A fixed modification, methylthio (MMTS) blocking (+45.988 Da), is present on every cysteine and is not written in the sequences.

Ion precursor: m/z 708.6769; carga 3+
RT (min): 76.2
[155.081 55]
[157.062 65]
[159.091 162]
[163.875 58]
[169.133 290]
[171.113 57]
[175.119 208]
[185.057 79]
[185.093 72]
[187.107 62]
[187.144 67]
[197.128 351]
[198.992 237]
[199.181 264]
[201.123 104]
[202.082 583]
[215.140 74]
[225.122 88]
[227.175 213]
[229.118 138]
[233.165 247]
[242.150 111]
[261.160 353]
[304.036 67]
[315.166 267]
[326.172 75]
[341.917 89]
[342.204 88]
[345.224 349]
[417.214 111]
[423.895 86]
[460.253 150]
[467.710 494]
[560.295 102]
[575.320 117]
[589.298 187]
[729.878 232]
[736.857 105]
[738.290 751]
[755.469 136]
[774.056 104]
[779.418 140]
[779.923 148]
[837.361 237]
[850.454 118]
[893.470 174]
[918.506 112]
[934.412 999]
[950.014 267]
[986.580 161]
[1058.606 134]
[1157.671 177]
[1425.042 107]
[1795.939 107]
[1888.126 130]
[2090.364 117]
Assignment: SNLFLQLDGTTPVCEDIGR [99%]
Precursor error: +2.9 ppm
Explained intensity: 57%
Cleavages seen: 10 of 18
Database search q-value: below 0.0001
Measured neutral mass: 2123.009 Da
Explained peaks: y8 = 934.412, y6 = 738.290, b2 = 202.082, y8²⁺ = 467.710, internal LF = 261.160, internal PV = 197.128, y3 = 345.224, internal PV-CO = 169.133, b3 = 315.166, internal LF-CO = 233.165, y7 = 837.361, y1 = 175.119, y5 = 589.298, y4 = 460.253, internal LD = 229.118, b5 = 575.320, internal LQ = 242.150, internal LD-CO = 201.123, b2-NH3 = 185.057, internal IG = 171.113

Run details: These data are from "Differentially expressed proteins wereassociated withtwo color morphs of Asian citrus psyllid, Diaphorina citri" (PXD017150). The sample derives from Diaphorina citri. Proteolysis was carried out with trypsin. Tandem mass spectra were obtained on Q Exactive.